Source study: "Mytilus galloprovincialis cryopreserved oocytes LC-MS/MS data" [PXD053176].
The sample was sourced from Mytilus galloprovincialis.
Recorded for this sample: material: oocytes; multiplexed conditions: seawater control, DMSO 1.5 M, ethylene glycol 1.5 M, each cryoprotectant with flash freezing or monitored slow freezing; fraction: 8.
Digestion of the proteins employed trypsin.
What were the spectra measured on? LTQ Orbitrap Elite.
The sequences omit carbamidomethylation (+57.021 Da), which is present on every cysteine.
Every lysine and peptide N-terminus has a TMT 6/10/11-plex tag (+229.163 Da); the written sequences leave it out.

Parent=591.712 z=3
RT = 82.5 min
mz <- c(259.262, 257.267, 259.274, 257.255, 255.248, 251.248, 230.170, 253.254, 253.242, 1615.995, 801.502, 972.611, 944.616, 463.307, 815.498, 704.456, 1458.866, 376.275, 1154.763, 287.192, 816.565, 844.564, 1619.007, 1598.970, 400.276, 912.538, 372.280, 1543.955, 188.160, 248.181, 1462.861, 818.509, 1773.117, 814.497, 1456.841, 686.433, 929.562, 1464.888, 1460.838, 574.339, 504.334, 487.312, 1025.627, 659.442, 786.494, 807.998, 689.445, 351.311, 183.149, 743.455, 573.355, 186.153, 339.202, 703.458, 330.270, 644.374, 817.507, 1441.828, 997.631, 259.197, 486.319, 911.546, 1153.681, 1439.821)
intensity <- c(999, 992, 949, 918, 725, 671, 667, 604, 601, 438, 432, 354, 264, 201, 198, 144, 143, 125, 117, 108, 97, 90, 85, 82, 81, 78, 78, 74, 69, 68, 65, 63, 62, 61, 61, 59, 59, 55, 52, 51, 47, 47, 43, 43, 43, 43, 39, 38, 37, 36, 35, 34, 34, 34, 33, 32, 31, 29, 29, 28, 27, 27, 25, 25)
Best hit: GLSKQPIQSK [90%]
Modifications: only the fixed ones
Chemical formula: C71[13C]12H144N17[15N]3O21
Calculated monoisotopic mass: 1772.1129 Da
Intensity explained: 21%
Cleavages seen: 8 of 9
Observed mass: 1772.114 Da
Stretches of unproven order: I7-Q8
Explained peaks: intact tag 230.170, a1 259.197, b1 287.192, a2 372.280, y1 376.275, b2 400.276, y2 463.307, b3 487.312, y3-H2O 573.355, y3-NH3 574.339, y4-H2O 686.433, y4 704.456, y5 801.502, a4 816.565, b4 844.564, y6-H2O 911.546, y6-NH3 912.538, y6 929.562, precursor 1773.117